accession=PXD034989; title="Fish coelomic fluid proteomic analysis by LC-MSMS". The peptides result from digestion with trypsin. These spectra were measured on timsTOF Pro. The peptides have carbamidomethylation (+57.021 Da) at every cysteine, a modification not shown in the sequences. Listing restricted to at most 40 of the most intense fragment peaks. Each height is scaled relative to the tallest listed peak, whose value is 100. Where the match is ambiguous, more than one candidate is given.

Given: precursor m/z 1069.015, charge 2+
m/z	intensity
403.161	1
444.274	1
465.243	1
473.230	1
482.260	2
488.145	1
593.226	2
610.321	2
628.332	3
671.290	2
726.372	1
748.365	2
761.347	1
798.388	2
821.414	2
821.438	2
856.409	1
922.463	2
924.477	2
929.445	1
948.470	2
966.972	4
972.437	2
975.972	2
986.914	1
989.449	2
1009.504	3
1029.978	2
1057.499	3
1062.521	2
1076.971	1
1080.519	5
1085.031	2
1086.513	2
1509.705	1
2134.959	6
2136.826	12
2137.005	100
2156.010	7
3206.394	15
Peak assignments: 821.414 [y_7], 922.463 [y_8], 1009.504 [y_9], 1080.519 [y_10], 1509.705 [y_13], 975.972 [y_17^2], 628.332 [b_6], 1057.499 [b_9], 1062.521 [y_10-18], 966.972 [y_17-18^2], 482.260 [b_5-18], 610.321 [b_6-18]
Candidates, best first:
#1 GELTVQWNEASTPDITGYR (high)
Elemental formula: C93H141N25O33
Calculated monoisotopic mass: 2136.0124 Da
Explained intensity: 15%
Measured neutral mass: 2136.015 Da
Order not shown by the fragments: G1-E2, L3-Q6, W7-E9, P13-R19